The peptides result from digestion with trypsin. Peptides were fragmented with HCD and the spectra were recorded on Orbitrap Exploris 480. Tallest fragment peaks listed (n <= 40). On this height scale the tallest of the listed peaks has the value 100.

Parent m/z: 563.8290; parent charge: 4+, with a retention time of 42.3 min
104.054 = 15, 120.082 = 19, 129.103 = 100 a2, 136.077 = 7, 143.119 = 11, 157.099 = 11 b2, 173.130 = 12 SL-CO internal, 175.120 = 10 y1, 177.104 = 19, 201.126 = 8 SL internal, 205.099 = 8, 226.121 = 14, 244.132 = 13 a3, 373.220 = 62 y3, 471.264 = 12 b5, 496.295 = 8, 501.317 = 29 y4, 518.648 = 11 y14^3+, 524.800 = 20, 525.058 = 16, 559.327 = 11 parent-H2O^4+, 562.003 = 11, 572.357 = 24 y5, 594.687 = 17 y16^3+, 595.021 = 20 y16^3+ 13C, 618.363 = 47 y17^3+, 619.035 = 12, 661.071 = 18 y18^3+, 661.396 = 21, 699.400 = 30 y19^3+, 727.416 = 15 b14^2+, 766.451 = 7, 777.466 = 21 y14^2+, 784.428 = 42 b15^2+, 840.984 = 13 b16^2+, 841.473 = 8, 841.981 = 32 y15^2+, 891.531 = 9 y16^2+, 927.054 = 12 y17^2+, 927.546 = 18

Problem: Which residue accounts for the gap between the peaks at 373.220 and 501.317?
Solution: Between the peaks lies a gap of 128.097, matching lysine (K), for which the residue mass is 128.095.

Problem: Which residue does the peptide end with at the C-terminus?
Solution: R = arginine.

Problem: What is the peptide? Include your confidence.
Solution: GVDKAVESLVRELGNLAKPTR, near certain

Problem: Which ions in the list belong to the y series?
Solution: y1, y3, y4, y5, y14, y15, y16, y17, y18 and y19.

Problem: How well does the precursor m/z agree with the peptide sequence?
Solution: Using the theoretical m/z of 563.8235, one obtains an error of +9.8 ppm.

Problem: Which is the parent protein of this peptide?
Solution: Chaperonin GroEL (groEL, Q72AL6, Nitratidesulfovibrio vulgaris), residues 119 to 139.